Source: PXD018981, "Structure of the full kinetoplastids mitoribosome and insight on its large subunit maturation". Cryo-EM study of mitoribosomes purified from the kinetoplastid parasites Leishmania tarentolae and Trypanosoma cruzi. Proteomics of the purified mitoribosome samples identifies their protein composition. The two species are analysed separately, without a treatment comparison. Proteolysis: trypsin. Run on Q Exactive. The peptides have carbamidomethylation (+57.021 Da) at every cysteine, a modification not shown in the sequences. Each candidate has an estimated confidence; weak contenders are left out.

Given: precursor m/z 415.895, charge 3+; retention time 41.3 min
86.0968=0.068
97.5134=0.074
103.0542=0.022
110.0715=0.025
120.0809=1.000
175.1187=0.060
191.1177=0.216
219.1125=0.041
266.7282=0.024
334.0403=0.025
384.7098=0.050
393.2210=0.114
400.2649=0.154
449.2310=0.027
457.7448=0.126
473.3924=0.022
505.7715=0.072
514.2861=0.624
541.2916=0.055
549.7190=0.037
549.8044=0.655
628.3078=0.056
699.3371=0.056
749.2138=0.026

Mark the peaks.
175.12 → y1
400.26 → y3
393.22 → y6^2
457.74 → y7^2
514.29 → y8^2
549.80 → y9^2
219.11 → b2
384.71 → y6-NH3^2
449.23 → y7-NH3^2
505.77 → y8-NH3^2
541.29 → y9-NH3^2
191.12 → a2
86.10 → imm. L/I
120.08 → imm. F

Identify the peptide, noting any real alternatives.
FALENRDKPR (prob. 99%)

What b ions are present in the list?
b2.

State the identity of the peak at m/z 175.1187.
mz=175.1187; ion=y1; description=the last residue (R), charge 1+

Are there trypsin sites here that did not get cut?
The chain stayed uncut after R6, which makes 1.